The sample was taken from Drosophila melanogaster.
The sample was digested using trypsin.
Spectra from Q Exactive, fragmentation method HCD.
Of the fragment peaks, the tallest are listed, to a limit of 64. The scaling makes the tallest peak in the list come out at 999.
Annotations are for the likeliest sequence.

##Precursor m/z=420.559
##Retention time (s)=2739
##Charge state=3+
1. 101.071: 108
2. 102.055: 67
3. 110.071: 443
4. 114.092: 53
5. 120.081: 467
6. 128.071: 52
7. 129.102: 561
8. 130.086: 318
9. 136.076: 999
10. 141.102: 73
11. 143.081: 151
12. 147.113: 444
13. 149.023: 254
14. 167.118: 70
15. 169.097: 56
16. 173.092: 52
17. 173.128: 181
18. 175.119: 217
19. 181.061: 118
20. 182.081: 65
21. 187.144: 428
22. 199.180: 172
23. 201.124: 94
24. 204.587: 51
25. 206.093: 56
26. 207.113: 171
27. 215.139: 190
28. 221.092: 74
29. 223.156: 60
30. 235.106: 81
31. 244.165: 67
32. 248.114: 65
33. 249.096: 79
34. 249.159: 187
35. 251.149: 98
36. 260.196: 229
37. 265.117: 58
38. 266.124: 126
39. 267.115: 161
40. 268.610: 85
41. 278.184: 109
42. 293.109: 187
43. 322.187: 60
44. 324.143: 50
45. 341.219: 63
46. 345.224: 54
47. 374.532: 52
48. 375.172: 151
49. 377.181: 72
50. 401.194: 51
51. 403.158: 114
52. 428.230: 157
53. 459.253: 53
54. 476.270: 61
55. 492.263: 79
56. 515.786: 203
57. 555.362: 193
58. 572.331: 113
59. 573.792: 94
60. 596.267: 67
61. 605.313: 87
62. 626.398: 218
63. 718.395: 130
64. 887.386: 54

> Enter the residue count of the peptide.
11 residues.

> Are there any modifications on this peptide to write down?
None.

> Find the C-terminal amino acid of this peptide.
Lysine (K)

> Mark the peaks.
102.055: E immonium
110.071: H immonium
129.102: y1-H2O
130.086: y1-NH3
136.076: Y immonium
147.113: y1
249.159: a2
260.196: y2
266.124: internal GAH
322.187: internal AHL
428.230: y7++
476.270: y4
492.263: y9++
573.792: y10++
605.313: y5
718.395: y6

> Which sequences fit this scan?
LYGAHLESELK (high)

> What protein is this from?
Annexin B11 (AnxB11, Q9VXG4), residues 321 to 331.

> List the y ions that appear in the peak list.
y1, y2, y4, y5, y6, y7, y9 and y10.

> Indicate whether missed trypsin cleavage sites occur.
Zero missed sites.